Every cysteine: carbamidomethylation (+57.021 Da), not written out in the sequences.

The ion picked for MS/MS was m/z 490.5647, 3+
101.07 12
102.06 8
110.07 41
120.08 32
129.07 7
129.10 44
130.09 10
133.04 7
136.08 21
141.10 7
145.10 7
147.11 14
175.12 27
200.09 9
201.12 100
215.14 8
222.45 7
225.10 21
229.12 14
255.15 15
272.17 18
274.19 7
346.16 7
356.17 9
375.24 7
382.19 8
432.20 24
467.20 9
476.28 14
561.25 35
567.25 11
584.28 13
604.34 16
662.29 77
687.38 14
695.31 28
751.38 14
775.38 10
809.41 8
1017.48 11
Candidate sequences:
- DLSHNQLTECPR: confident, 99%
Calculated mass: 1468.6729 Da
Precursor mass error: -0.4 ppm
Intensity explained: 63%
Ion assignments: 201.12 is a_2+; 662.29 is y_5+; 110.07 is immonium H; 561.25 is y_4+; 695.31 is b_6+; 175.12 is y_1+; 432.20 is y_3+; 225.10 is SH internal; 272.17 is y_2+; 255.15 is y_2-NH3+; 229.12 is b_2+; 101.07 is immonium Q; 1017.48 is y_8+; 567.25 is b_5+; 775.38 is y_6+; 467.20 is SHNQ internal; 102.06 is immonium E; 215.14 is LT internal; 133.04 is immonium C(cam)

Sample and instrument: The sample was prepared from Homo sapiens. Recorded for this sample: material: bladder tissue; method: LC-MS/MS, Q Exactive HF. Fragmentation was done with HCD.